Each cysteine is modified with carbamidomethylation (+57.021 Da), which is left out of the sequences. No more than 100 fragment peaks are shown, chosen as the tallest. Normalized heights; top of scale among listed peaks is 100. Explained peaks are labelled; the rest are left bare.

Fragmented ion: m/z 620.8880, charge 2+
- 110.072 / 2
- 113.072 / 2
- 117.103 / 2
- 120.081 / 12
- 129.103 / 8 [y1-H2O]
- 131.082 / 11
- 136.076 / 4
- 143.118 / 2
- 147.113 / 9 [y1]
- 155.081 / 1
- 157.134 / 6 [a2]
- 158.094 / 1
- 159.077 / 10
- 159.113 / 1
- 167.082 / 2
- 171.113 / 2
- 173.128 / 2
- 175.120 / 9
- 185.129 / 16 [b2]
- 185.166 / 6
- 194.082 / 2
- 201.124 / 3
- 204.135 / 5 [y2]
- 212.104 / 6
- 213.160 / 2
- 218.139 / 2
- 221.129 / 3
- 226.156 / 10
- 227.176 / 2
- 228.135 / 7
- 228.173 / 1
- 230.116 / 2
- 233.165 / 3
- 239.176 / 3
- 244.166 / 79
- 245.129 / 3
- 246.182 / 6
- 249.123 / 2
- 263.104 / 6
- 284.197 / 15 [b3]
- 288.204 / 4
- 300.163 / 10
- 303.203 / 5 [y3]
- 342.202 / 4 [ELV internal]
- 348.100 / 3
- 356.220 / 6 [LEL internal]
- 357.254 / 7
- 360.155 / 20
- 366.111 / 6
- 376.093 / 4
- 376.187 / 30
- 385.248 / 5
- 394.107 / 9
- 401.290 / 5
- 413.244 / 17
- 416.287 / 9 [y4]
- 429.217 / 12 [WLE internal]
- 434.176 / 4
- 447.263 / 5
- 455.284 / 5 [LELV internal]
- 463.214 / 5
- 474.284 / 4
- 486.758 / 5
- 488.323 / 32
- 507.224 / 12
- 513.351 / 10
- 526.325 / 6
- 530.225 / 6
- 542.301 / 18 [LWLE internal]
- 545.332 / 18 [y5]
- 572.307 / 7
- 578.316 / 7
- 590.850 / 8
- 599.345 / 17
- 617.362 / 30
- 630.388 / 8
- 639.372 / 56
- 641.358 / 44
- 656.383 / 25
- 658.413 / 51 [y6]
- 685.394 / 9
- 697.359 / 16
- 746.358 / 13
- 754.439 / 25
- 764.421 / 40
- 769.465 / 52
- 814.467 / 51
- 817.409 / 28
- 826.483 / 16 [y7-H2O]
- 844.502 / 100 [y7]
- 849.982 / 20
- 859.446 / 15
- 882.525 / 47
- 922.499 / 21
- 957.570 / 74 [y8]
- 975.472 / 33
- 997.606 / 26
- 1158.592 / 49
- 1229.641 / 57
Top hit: LAVLWLELVGK 0.99
Modified residues: none | Chemical formula: C61H101N13O14 | Monoisotopic mass: 1239.7591 Da | Precursor error: +1.9 ppm | Explained intensity: 25% | Bonds covered: 9 of 10 | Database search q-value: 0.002 | Taxon: Toxoplasma gondii | Measured neutral mass: 1239.761 Da | Order not fixed by the main ion series: L1-A2

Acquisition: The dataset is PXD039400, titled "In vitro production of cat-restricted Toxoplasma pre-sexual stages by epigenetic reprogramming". Species in the dataset: Homo sapiens and Toxoplasma gondii RH. Sample details: strain: RH AP2XII-1 mAID / AP2XI-2 mAID; material: infected human foreskin fibroblast cells; genotype: AP2XII-1 and AP2XI-2 conditional double knockdown (auxin-inducible degron); treatment: indole-3-acetic acid (AP2 depletion); time: 48 h; medium: DMEM with 10% fetal bovine serum. Protein cleavage by trypsin. Spectra from Q Exactive HF.